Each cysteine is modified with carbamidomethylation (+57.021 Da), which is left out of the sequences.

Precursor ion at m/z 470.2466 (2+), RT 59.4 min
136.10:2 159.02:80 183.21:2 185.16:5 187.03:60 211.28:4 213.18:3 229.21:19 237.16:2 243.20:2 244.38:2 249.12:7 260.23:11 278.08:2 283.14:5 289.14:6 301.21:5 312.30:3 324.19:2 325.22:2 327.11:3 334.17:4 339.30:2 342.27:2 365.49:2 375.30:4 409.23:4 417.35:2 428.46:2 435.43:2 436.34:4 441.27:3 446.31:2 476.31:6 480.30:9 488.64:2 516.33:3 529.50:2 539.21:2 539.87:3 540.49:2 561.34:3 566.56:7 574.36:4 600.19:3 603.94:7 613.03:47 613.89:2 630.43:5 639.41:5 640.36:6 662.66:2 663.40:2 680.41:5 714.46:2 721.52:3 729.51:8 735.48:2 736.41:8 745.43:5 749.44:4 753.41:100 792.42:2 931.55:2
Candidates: {"SVNYTDLK": "99%"}
Formula: C41H66N10O15
Calculated monoisotopic mass: 938.4709 Da
Mass error: +8.2 ppm
Share of listed intensity explained: 56%
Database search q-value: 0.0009
Precursor neutral mass: 938.479 Da
What each peak is: 136.10 -> Imm-Y | 159.02 -> a2+ | 187.03 -> b2+ | 260.23 -> y2+ | 283.14 -> b3-H2O+ | 301.21 -> b3+ | 375.30 -> y3+ | 476.31 -> y4+ | 639.41 -> y5+ | 680.41 -> b6+ | 736.41 -> y6-NH3+ | 753.41 -> y6+

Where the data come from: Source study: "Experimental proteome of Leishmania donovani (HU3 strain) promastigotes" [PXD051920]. The sample originates from Leishmania donovani. Recorded for this sample: strain: HU3; material: promastigote cells; time: mid-logarithmic growth phase; medium: RPMI with 10% fetal bovine serum and hemin. Proteolysis was carried out with trypsin. Acquisition instrument: LTQ Orbitrap Velos. The fragment scans are low resolution (about ±0.5 m/z).